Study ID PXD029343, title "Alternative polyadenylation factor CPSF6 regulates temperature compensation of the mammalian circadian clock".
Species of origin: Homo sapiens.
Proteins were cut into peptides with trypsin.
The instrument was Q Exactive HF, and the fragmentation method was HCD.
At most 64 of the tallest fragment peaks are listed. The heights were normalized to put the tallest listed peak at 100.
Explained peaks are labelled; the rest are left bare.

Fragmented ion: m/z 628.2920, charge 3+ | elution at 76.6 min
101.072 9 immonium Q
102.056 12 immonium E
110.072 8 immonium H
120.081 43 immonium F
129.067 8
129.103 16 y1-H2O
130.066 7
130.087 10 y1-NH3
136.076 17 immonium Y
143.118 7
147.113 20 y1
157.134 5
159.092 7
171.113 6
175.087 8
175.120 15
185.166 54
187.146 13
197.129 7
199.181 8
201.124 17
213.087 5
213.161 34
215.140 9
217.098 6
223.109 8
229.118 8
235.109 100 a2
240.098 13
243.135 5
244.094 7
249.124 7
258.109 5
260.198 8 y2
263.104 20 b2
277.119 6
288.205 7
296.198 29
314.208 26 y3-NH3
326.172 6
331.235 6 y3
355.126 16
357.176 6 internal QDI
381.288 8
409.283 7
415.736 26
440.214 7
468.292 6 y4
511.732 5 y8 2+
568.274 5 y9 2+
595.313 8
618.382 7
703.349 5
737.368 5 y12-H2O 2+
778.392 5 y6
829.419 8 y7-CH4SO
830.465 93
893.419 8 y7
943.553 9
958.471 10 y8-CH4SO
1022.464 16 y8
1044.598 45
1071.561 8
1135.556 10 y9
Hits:
1. DFEQDILEDM[Oxidation]YHAIK [near certain]
Theoretical neutral mass: 1881.8455 Da; Error: +4.6 ppm; Intensity explained: 41%; Cleavages seen: 9 of 14; Protein's organism: Homo sapiens; Order taken from the database: D1-F2, E3-I6, M10-Y11
Likely co-fragmented peptide: LVTLPDITSVAK/2 at m/z 628.88, with b2 at 213.161; y6 at 618.382; y8 at 830.465; y9 at 943.553; y10 at 1044.598